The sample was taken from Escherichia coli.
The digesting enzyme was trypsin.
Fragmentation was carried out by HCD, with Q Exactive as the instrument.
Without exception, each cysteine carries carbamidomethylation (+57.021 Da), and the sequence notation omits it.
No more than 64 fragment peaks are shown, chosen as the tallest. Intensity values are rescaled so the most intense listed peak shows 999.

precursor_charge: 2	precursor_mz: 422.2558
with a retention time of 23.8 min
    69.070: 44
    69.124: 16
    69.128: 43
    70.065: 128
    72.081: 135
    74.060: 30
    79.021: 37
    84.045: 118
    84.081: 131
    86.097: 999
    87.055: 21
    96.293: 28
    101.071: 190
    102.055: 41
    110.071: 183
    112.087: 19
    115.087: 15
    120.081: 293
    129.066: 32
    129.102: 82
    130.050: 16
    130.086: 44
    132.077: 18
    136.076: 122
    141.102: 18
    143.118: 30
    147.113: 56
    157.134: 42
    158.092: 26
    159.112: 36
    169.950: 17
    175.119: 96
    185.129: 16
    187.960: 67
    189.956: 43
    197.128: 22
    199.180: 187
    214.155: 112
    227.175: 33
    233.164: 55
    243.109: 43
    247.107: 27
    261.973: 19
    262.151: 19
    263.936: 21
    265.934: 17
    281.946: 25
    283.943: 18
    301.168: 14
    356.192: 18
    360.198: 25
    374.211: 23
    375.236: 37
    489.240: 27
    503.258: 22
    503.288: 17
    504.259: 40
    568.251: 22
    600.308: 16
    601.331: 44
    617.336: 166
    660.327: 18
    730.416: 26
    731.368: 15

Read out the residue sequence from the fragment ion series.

In neutral form, the 2+ precursor at m/z 422.2558 has a mass of 842.497 Da.

y series, C-terminal end first, starting from the mass of water plus a proton (19.018):
y1 175.119: +156.101 = R
y2 262.151: +87.032 = S
y3 375.236: +113.085 = L/I
y4 503.288: +128.052 = Q
y5 617.336: +114.048 = N
y6 730.416: +113.080 = L/I
Between the last y ion and the whole peptide (MH+): 113.09 = L/I

For the matched peptide, IINQLSR, the calculated mass is 842.497 Da. Note that the steps do not separate L from I.

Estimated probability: 0.99
Marked peaks: 86.097: immonium L/I, 101.071: immonium Q, 199.180: a2, 617.336: y5, 84.045: immonium Q-NH3, 175.119: y1, 375.236: y3, 227.175: b2, 730.416: y6, 158.092: y1-NH3, 87.055: immonium N, 262.151: y2, 112.087: immonium R-NH3, 356.192: INQ internal, 503.288: y4, 600.308: y5-NH3